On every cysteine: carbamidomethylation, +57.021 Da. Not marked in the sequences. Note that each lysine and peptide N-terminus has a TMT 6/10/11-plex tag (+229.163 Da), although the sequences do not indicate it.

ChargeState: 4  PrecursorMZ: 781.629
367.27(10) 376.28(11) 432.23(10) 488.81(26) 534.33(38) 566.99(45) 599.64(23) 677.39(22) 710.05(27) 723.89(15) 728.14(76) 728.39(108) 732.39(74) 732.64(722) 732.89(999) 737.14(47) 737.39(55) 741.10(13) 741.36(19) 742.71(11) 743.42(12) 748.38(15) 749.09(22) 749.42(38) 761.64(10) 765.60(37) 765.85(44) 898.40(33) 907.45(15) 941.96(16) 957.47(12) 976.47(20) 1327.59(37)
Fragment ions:
y1	376.28
y2++	367.27
y4++	488.81
y8+++	599.64
y12+++	742.71
b2	432.23
b6	898.40
b10	1327.59
b12++	907.45
b13-H3PO4++	941.96
Best match: SDSTYDNSLDKES[Phospho]S[Phospho]NEKK [80%] or SDSTYDNS[Phospho]LDKESS[Phospho]NEKK [5%]
From protein: choline-phosphate cytidylyltransferase (PF3D7_1316600, Q8IEE9); Measured neutral mass: 3122.487 Da

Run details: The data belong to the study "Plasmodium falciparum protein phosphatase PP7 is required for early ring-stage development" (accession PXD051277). The sample material stems from Plasmodium falciparum 3D7. Conditions of this sample: strain: 3D7 DiCre PP7-HA:loxP; material: schizonts (saponin-lysed parasite pellet); medium: RPMI 1640 with Albumax II in human erythrocytes; extract: SMOAC phosphopeptide enrichment, basic reversed-phase fractionation; tmt channels: vehicle (DMSO) vs rapamycin-induced PP7 disruption, 5 each; fraction: fraction 4. Protein cleavage by trypsin. Instrument and fragmentation method: Orbitrap Eclipse, CID.